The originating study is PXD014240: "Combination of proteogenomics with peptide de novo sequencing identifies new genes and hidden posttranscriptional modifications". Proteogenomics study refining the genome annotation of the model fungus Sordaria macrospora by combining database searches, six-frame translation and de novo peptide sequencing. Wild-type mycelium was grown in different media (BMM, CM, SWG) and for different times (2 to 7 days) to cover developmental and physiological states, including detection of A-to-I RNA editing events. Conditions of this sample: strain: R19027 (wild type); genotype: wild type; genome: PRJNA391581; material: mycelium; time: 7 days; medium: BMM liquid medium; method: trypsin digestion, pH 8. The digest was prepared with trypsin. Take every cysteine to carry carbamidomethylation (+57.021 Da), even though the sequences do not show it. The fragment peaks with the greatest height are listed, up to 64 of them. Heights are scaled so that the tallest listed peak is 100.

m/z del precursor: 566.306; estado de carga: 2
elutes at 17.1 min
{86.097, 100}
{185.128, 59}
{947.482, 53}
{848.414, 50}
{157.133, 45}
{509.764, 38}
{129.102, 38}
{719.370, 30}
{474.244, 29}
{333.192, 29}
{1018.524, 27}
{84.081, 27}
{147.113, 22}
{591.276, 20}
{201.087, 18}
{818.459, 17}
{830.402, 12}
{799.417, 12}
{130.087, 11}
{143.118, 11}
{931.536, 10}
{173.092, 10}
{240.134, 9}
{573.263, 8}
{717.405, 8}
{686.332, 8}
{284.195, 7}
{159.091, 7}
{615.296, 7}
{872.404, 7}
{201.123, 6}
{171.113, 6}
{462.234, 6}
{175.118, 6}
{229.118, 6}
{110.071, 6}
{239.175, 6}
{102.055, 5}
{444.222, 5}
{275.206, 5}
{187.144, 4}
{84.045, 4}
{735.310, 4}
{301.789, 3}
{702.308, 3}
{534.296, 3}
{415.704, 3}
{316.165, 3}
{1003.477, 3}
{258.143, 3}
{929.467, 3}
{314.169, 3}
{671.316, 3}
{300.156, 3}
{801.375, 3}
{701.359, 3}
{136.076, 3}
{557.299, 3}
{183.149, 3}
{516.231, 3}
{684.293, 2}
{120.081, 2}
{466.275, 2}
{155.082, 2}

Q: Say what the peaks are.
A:
m/z 147.113: y1 +K
m/z 333.192: y2 +W
m/z 462.234: y3 +E
m/z 591.276: y4 +E
m/z 719.370: y5 +K
m/z 848.414: y6 +E
m/z 947.482: y7 +V
m/z 474.244: y7²⁺
m/z 1018.524: y8 +A
m/z 509.764: y8²⁺
m/z 185.128: b2 +IA
m/z 284.195: b3 +V
m/z 799.417: b7
m/z 129.102: y1-H2O
m/z 130.087: y1-NH3
m/z 316.165: y2-NH3
m/z 444.222: y3-H2O
m/z 573.263: y4-H2O
m/z 701.359: y5-H2O
m/z 830.402: y6-H2O
m/z 415.704: y6-H2O²⁺
m/z 929.467: y7-H2O
m/z 157.133: a2
m/z 557.299: parent-H2O²⁺
m/z 143.118: int AV-CO
m/z 171.113: int AV
m/z 201.123: int VE-CO
m/z 229.118: int VE
m/z 240.134: int EK-H2O
m/z 258.143: int EK
m/z 300.156: int AVE
m/z 516.231: int EKEE
m/z 84.045: imm(E-H2O)
m/z 84.081: imm(K-NH3)
m/z 86.097: imm(L/I)
m/z 102.055: imm(E)
m/z 159.091: imm(W)

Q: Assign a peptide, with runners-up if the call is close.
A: IAVEKEEWK
Assignment confidence: 0.99

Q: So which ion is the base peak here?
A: The peak at m/z 86.097 is imm(L/I): the immonium ion of leucine or isoleucine.

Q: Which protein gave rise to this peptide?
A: ATP-dependent RNA helicase eIF4A (SMACR_00367, A0A8S8ZRD4), residues 242 to 250.